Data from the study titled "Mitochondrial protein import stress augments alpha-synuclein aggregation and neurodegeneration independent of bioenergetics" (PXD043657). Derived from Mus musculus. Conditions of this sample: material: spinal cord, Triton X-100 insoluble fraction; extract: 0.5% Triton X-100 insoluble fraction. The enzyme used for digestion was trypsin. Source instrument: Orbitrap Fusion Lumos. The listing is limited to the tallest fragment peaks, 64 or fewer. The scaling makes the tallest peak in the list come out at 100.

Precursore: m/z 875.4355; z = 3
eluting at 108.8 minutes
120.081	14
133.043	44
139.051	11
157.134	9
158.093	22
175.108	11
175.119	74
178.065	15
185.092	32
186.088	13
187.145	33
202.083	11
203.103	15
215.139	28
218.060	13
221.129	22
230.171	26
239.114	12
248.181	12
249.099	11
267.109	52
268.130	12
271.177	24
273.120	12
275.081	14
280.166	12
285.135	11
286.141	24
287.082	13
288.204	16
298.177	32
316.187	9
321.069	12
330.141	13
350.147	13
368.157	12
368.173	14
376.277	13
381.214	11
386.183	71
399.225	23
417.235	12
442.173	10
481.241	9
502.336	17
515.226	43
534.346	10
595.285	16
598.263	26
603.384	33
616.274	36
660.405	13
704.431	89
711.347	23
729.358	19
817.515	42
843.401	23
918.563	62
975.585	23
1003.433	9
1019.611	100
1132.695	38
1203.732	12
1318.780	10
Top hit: TFHETLNC[+57.0215]C[+57.0215]GSNALTTLTTTILR, probability 99%
Modifications: carbamidomethylation on C8 and carbamidomethylation on C9; Elemental formula: C110H182N32O38S2; Monoisotopic mass: 2623.2734 Da; Taxon: Mus musculus
Peak assignments:
175.119 y1
288.204 y2
502.336 y4
603.384 y5
704.431 y6
817.515 y7
918.563 y8
1019.611 y9
1132.695 y10
1203.732 y11
386.183 b3
515.226 b4
616.274 b5
729.358 b6
843.401 b7
1003.433 b8
158.093 y1-NH3
271.177 y2-NH3
368.173 b3-H2O
598.263 b5-H2O
711.347 b6-H2O
221.129 a2
175.108 internal TT-CO
185.092 internal TT-H2O
186.088 internal NA
187.145 internal TL-CO
202.083 internal SN
203.103 internal TT
215.139 internal TL
218.060 internal C[+57.0215]G
239.114 internal HE-CO
249.099 internal HE-H2O
267.109 internal HE
273.120 internal SNA
275.081 internal NC[+57.0215]
285.135 internal FH
298.177 internal LTT-H2O
316.187 internal LTT
321.069 internal C[+57.0215]C[+57.0215]
330.141 internal GSNA
350.147 internal HET-H2O
368.157 internal HET
417.235 internal TTLT
481.241 internal HETL
120.081 Imm-F
133.043 Imm-C(cam)